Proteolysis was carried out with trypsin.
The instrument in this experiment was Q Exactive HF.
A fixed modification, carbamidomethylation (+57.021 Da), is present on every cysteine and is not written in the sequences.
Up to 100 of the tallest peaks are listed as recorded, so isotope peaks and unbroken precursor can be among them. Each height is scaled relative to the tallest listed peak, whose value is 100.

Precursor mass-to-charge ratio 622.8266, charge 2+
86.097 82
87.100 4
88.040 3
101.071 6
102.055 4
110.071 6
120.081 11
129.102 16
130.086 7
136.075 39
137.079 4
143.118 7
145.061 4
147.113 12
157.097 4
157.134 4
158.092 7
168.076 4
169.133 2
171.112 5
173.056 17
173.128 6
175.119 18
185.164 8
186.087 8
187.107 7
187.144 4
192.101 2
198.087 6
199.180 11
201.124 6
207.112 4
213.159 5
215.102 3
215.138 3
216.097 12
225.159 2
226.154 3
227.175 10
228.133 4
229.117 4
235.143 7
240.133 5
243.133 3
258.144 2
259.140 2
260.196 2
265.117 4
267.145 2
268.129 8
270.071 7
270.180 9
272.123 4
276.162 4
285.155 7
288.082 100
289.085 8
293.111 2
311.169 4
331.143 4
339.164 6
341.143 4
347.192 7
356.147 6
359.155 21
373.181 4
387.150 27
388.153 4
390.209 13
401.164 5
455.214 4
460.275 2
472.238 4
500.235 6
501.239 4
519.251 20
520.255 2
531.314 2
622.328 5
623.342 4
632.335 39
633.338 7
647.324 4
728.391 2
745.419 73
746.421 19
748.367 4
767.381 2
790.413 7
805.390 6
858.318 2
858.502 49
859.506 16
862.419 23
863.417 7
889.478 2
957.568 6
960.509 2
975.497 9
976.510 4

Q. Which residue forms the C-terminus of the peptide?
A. Residue: arginine (R).

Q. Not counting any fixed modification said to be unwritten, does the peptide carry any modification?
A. None to report.

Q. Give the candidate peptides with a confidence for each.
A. {"DGDVILLENTR": 0.99}

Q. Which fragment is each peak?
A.
86.097  imm L/I
87.100  imm L/I M+1
88.040  a1
102.055  imm E
145.061  a2
158.092  y1-NH3
173.056  b2
175.119  y1
185.164  internal VI-CO
187.107  internal DV-CO
198.087  internal NT-H2O
199.180  internal IL-CO
213.159  internal VI
215.102  internal DV
215.138  internal LE-CO
216.097  internal NT
227.175  internal IL
243.133  internal LE
259.140  y2-NH3
270.071  b3-H2O
272.123  internal GDV
276.162  y2
288.082  b3
289.085  b3 M+1
359.155  a4
373.181  y3-NH3
387.150  b4
388.153  b4 M+1
390.209  y3
472.238  a5
500.235  b5
501.239  y4-H2O
519.251  y4
520.255  y4 M+1
632.335  y5
633.338  y5 M+1
728.391  y6-NH3
745.419  y6
746.421  y6 M+1
858.502  y7
859.506  y7 M+1
957.568  y8

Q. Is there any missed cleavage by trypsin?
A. None were missed.

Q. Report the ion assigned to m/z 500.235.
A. The ion b5 gives the peak at m/z 500.235; it corresponds to the first 5 residues (DGDVI), charge 1+.

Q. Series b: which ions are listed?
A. b2, b3, b4 and b5.